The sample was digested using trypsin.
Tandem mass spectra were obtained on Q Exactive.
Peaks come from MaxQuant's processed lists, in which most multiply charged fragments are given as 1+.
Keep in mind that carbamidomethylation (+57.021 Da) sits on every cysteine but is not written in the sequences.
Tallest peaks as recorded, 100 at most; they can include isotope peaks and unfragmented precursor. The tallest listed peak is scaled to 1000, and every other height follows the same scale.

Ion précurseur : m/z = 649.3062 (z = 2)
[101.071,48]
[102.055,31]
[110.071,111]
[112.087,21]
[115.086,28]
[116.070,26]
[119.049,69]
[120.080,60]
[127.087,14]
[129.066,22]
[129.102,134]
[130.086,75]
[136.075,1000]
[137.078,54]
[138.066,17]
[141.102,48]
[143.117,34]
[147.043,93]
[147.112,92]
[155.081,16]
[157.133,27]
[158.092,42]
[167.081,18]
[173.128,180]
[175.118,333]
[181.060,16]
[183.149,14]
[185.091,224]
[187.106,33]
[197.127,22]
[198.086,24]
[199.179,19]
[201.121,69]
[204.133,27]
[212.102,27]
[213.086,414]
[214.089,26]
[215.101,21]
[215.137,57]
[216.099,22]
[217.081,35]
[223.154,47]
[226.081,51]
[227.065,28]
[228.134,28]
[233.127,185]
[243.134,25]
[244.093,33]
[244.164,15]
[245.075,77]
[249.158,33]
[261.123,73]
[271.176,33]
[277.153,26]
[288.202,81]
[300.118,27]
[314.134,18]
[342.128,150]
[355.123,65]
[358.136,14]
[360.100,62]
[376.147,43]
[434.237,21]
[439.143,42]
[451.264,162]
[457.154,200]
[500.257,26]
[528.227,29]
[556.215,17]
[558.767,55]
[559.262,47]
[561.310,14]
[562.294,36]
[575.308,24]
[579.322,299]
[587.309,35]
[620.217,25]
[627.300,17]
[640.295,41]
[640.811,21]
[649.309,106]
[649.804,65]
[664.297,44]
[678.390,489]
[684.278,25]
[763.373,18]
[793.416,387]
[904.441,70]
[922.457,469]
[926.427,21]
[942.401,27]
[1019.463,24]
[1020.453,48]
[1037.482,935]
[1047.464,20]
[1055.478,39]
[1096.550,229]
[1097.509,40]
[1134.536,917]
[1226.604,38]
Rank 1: YPDEDVQYIR
Conf.: 99%
Calculated mass: 1296.5986 Da; Mass error: -0.6 ppm; Cleavages seen: 9 of 9; Precursor neutral mass: 1296.598 Da; Order not shown by the fragments: none
Ion assignments: 101.071 = imm. Q | 102.055 = imm. E | 112.087 = imm. R-NH3 | 136.075 = imm. Y | 137.078 = imm. Y 13C | 158.092 = y1-NH3+ | 175.118 = y1+ | 185.091 = int(PD-CO) | 187.106 = int(DV-CO) | 213.086 = int(PD) | 214.089 = int(PD) 13C | 215.101 = int(DV) | 217.081 = int(DE-CO) | 227.065 = int(DE-H2O) | 228.134 = int(VQ) | 233.127 = a2+ | 245.075 = int(DE) | 249.158 = int(YI-CO) | 261.123 = b2+ | 271.176 = y2-NH3+ | 277.153 = int(YI) | 288.202 = y2+ | 342.128 = int(PDE) | 358.136 = b3-H2O+ | 360.100 = int(DED) | 376.147 = b3+ | 434.237 = y3-NH3+ | 451.264 = y3+ | 457.154 = int(PDED) | 558.767 = y9-H2O++ | 561.310 = y4-H2O+ | 562.294 = y4-NH3+ | 579.322 = y4+ | 620.217 = b5+ | 640.295 = prec-H2O++ | 678.390 = y5+ | 684.278 = int(PDEDVQ) | 793.416 = y6+ | 904.441 = y7-H2O+ | 922.457 = y7+ | 1020.453 = y8-NH3+ | 1037.482 = y8+ | 1134.536 = y9+